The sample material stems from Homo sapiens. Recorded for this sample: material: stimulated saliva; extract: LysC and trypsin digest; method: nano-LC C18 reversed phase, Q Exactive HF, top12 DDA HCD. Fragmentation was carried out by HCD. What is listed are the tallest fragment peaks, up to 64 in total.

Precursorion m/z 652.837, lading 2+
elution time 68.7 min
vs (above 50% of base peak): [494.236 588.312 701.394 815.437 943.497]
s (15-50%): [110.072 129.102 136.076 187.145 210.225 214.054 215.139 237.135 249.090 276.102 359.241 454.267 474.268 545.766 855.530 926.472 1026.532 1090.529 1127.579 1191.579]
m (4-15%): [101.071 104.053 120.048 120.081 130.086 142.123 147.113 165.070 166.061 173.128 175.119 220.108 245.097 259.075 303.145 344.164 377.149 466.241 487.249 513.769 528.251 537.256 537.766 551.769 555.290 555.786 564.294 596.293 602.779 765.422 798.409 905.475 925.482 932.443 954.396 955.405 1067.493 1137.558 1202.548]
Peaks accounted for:
359.241	y3 +RLA
474.268	y4 +D
588.312	y5 +N
701.394	y6 +L
815.437	y7 +N
943.497	y8 +Q
1090.529	y9 +M(+15.99)
545.766	y9++
1191.579	y10 +T
596.293	y10++
215.139	b2 +LT
551.769	b9++
798.409	y7-NH3
925.482	y8-H2O
926.472	y8-NH3
1026.532	y9-CH4SO
513.769	y9-CH4SO++
537.256	y9-NH3++
1127.579	y10-CH4SO
564.294	y10-CH4SO++
344.164	b3-H2O
187.145	a2
249.090	internal TM(+15.99)
276.102	internal M(+15.99)Q
377.149	internal TM(+15.99)Q
101.071	Imm-Q
104.053	Imm-M
Best match: LTM(+15.99)QNLNDRLA (0.50) / ITM(+15.99)QNLNDRLA (0.50)
The sequence fits with Ile and with Leu.
Neutral mass: 1303.659 Da